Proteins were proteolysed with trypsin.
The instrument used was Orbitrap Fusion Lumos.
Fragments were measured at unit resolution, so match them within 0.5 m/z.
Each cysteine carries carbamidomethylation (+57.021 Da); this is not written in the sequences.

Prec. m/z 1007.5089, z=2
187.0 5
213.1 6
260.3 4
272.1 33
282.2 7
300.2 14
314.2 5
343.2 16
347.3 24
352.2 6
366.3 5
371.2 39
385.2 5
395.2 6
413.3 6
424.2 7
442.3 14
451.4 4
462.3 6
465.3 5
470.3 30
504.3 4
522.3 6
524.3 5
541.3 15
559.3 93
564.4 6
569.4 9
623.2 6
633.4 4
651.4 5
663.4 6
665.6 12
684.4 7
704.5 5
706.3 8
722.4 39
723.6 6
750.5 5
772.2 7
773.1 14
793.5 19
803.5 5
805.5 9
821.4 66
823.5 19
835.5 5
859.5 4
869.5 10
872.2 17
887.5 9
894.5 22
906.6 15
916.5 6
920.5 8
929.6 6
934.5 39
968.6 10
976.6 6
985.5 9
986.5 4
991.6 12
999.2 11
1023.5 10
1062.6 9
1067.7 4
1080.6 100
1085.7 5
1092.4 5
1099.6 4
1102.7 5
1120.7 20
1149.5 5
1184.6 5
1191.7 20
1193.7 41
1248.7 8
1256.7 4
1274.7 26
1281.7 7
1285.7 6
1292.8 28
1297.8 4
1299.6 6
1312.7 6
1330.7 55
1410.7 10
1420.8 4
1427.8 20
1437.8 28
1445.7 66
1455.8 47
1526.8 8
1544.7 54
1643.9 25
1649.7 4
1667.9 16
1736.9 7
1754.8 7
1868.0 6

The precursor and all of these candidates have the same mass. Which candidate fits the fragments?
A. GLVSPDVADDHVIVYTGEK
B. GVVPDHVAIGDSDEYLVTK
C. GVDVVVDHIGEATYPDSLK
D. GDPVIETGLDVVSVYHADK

Candidate C.

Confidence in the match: almost certain, 99%
Peaks accounted for: y2 = 260.3, b3 = 272.1, a4 = 343.2, y3 = 347.3, b4 = 371.2, a5 = 442.3, y4 = 462.3, b5 = 470.3, y5 = 559.3, b6 = 569.4, b7 = 684.4, y6-18 = 704.5, y6 = 722.4, y14^2 = 773.1, a8 = 793.5, b8-18 = 803.5, y7-18 = 805.5, b8 = 821.4, y7 = 823.5, y16^2 = 872.2, y8 = 894.5, a9 = 906.6, b9-18 = 916.5, y17^2 = 929.6, b9 = 934.5, b10 = 991.6, y9 = 1023.5, y10-18 = 1062.6, y10 = 1080.6, b11-18 = 1102.7, b11 = 1120.7, b12 = 1191.7, y11 = 1193.7, b13-18 = 1274.7, b13 = 1292.8, y12-18 = 1312.7, y12 = 1330.7, y13-18 or a14 = 1427.8, b14-18 = 1437.8, y13 = 1445.7, b14 = 1455.8, y14-18 = 1526.8, y14 = 1544.7, y15 = 1643.9, b16-18 = 1649.7, b16 = 1667.9, b17-18 = 1736.9, b17 = 1754.8, b18 = 1868.0